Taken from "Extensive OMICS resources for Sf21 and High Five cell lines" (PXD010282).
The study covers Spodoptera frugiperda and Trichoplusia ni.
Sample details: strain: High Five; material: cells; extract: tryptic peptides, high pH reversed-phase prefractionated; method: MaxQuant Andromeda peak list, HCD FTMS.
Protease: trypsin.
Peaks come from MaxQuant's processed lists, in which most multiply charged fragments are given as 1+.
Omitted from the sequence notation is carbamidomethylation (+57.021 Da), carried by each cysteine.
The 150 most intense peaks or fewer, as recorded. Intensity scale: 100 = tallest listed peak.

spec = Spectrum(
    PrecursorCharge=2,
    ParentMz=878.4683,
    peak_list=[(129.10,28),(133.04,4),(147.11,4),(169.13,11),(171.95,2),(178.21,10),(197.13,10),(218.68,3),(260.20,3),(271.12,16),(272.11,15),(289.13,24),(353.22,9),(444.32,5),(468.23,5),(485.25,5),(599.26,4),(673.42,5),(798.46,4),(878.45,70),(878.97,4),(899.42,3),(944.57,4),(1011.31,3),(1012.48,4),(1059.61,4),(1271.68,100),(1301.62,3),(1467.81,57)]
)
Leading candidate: CKPVPDDSALTQALLK 99%
Modified residues: only the fixed ones | Elemental formula: C76H130N20O25S | Share of listed intensity explained: 72% | Cleavages seen: 9 of 15 | Source protein: Interleukin enhancer-binding factor 2 homolog isoform X1 (LOC113505581, A0A7E5WVH9) | Position in protein: 46-61 | Precursor neutral mass: 1754.922 Da
Peak annotations: 129.10 (y1-H2O); 133.04 (a1); 147.11 (y1); 169.13 (internal-PV-CO); 197.13 (internal-PV); 260.20 (y2); 271.12 (b2-H2O); 272.11 (b2-NH3); 289.13 (b2); 444.32 (y4); 468.23 (b4-NH3); 485.25 (b4); 673.42 (y6); 798.46 (y15 2+); 944.57 (y9); 1059.61 (y10); 1271.68 (y12); 1467.81 (y14)